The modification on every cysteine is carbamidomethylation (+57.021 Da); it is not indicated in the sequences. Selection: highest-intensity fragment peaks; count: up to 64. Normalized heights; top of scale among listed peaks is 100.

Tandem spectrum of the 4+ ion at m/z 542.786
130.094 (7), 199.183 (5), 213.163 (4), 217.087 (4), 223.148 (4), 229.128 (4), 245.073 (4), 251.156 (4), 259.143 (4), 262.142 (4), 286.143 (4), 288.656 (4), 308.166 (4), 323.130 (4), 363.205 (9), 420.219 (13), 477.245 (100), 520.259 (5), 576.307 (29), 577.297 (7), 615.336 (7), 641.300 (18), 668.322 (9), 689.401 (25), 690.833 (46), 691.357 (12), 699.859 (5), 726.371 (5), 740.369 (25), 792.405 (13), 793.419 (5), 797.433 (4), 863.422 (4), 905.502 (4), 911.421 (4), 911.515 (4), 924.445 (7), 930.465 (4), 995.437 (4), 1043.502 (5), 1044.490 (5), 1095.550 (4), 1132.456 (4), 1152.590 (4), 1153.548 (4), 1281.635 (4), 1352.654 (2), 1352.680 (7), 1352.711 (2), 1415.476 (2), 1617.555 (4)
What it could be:
1. EGHLEKTEIDEVVLVGGSTR [strong, 90%]
Formula: C92H154N26O34
Calculated monoisotopic mass: 2167.1121 Da
Cleavages seen: 8 of 19
Measured neutral mass: 2167.115 Da
Identified fragments:
259.14: y2-NH3
288.66: y6²⁺
363.21: y3
420.22: y4
477.25: y5
576.31: y6
641.30: b11²⁺
689.40: y7
690.83: b12²⁺
740.37: b13²⁺
793.42: y15-NH3²⁺
924.45: b8

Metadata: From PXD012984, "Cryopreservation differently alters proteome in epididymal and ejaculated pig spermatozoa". Derived from Sus scrofa domesticus. Proteins were subjected to digestion with trypsin. Data were collected on TripleTOF 5600.